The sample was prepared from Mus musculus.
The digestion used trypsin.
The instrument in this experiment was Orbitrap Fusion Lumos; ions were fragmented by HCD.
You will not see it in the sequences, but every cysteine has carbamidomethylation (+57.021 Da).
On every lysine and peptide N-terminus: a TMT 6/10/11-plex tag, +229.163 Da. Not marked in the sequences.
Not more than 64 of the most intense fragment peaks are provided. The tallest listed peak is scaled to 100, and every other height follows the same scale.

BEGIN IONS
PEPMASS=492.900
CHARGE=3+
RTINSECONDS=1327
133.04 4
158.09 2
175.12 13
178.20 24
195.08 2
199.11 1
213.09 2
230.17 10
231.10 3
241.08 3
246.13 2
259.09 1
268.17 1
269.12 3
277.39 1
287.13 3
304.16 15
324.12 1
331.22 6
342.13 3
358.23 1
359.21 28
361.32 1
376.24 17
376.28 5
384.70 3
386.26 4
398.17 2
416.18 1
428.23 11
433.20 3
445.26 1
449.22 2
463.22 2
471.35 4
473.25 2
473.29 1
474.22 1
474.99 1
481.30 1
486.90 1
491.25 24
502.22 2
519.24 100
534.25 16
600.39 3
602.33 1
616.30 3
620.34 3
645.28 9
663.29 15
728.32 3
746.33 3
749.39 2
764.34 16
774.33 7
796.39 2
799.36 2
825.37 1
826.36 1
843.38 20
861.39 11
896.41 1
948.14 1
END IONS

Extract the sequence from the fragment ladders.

For the precursor at m/z 492.900 in charge state 3+, the neutral mass is 1475.678 Da.

Stepping through the y ions from the C-terminus, beginning from water plus a proton (19.018):
y1 175.12: +156.10 = R
y2 304.16: +129.04 = E
y3 433.20: +129.04 = E
y4 534.25: +101.05 = T
y5 663.29: +129.04 = E
y6 764.34: +101.05 = T
y7 861.39: +97.05 = P
From the final y ion to the whole peptide (MH+): 615.30 = a gap, left open

The b ions, taken from the N-terminus, build up from a proton (1.007):
b1 359.21: +358.20 = E with the terminal +229.16
b2 519.24: +160.03 = C(+57.02)
b3 616.30: +97.06 = P

The matching peptide is ECPPTETEER; 1475.677 Da is its calculated mass.

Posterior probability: 99%
Marked peaks: immonium C(cam) (133.04), y1-NH3 (158.09), y1 (175.12), internal PT (199.11), internal TE-H2O (213.09), whole tag (230.17), internal TE (231.10), internal EE-H2O (241.08), internal EE (259.09), y2-NH3 (287.13), y2 (304.16), a1 (331.22), b1 (359.21), y3-NH3 (416.18), y3 (433.20), parent-H2O(3+) (486.90), a2 (491.25), b2 (519.24), y4 (534.25), b3 (616.30), y5-H2O (645.28), y5 (663.29), y6-H2O (746.33), y6 (764.34), b5-H2O (796.39), y7-H2O (843.38), y7 (861.39)